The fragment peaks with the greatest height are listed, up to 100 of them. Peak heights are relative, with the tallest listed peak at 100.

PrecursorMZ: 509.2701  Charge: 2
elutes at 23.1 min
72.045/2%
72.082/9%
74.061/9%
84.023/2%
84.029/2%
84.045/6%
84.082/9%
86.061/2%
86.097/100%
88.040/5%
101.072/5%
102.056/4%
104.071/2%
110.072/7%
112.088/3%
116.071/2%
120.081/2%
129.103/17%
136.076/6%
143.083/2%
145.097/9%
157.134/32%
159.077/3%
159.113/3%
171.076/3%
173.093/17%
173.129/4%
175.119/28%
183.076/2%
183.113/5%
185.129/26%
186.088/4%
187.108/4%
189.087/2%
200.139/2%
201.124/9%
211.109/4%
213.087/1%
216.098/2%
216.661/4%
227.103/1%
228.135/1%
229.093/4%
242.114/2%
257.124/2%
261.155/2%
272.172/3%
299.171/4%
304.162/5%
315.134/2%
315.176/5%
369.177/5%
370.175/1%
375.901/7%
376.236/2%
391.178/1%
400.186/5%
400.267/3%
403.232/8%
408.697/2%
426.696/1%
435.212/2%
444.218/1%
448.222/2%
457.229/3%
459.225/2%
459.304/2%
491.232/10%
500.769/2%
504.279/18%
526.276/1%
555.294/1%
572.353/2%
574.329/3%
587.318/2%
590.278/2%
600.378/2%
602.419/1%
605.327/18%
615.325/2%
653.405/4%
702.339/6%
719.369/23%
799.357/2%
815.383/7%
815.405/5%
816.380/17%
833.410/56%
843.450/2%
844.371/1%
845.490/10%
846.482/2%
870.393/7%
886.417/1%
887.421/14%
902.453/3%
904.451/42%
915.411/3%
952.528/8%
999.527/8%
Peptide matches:
1) IANNTTVER (prob. 0.99)
Modified residues: none; Elemental formula: C41H72N14O16; Error: +0.6 ppm; Matched intensity: 65%; Backbone bonds with an ion: 8 of 8; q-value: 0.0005; Protein match: Actin-like protein 6A (ACTL6A, O96019); Protein's organism: Homo sapiens; Measured neutral mass: 1016.526 Da
Explained peaks:
72.082,imm. V
74.061,imm. T
84.045,imm. E-18
86.097,imm. L/I
102.056,imm. E
112.088,imm. R-17
157.134,a_2
173.129,int TV-28
175.119,y_1
183.113,int TV-18
185.129,b_2
186.088,int AN
201.124,int TV
216.098,int NT
229.093,int NN
299.171,b_3
304.162,y_2
403.232,y_3
408.697,y_7-17^2
444.218,y_8-17^2
504.279,y_4
587.318,y_5-18
605.327,y_5
702.339,y_6-17
719.369,y_6
815.405,y_7-18
816.380,y_7-17
833.410,y_7
887.421,y_8-17
904.451,y_8

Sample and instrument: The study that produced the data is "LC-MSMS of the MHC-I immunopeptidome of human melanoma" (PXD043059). Derived from Homo sapiens. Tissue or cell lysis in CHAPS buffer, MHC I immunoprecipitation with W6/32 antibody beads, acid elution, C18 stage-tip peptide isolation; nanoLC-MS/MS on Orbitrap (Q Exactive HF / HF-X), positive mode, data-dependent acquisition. No digest: the peptides were measured without adding a protease.